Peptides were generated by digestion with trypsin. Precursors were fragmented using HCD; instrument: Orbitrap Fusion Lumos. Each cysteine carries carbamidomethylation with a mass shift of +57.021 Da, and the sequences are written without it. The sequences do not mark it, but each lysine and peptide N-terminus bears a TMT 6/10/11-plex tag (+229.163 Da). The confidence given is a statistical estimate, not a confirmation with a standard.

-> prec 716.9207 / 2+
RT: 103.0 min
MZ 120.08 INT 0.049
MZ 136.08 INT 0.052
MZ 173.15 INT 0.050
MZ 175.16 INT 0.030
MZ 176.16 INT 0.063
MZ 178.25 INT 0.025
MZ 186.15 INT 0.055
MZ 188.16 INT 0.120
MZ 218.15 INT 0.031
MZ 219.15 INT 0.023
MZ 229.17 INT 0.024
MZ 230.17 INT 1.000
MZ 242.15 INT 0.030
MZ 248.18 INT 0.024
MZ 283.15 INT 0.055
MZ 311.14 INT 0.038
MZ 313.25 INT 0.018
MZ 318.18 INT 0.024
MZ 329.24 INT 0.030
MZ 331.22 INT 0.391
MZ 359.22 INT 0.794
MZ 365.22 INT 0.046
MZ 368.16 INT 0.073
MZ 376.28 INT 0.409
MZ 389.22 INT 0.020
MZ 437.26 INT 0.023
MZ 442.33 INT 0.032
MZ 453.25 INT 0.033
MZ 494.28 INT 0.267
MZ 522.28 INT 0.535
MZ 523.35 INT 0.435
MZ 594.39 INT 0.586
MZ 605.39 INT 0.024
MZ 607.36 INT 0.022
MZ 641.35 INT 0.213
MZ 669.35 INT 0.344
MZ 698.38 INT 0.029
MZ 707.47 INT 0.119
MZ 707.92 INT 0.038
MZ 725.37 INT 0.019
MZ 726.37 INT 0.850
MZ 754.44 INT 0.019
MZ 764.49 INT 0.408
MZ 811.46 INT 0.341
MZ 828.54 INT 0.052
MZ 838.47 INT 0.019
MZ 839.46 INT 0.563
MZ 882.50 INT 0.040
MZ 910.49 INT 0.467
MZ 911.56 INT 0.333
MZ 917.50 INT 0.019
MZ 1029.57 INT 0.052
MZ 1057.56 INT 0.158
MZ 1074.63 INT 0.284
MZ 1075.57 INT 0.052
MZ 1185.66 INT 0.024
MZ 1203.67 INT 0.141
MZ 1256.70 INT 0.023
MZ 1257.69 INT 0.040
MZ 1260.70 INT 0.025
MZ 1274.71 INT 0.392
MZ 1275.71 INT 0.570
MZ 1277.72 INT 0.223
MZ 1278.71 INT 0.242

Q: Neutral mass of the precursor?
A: 1431.827 Da = 2 × (m/z − 1.00728).

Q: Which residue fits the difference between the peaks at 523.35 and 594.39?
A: Measured gap 71.04 versus residue mass 71.04: a match to alanine (A).

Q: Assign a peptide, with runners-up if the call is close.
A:
1) EYFGIAFK [0.99]

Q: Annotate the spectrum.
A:
376.28	y1+
523.35	y2+
594.39	y3+
707.47	y4+
764.49	y5+
911.56	y6+
1074.63	y7+
359.22	b1+
522.28	b2+
669.35	b3+
726.37	b4+
839.46	b5+
910.49	b6+
1057.56	b7+
331.22	a1+
494.28	a2+
641.35	a3+
698.38	a4+
811.46	a5+
882.50	a6+
1029.57	a7+
707.92	p-H2O++
242.15	internal GIA
283.15	internal YF-CO
311.14	internal YF
318.18	internal FGI
368.16	internal YFG
389.22	internal FGIA
120.08	F immonium
136.08	Y immonium
230.17	whole tag

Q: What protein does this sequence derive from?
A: Extracellular solute-binding protein family 3 (Dhaf_4752, B8FYZ5), residues 224 to 231.

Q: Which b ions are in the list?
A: b1, b2, b3, b4, b5, b6 and b7.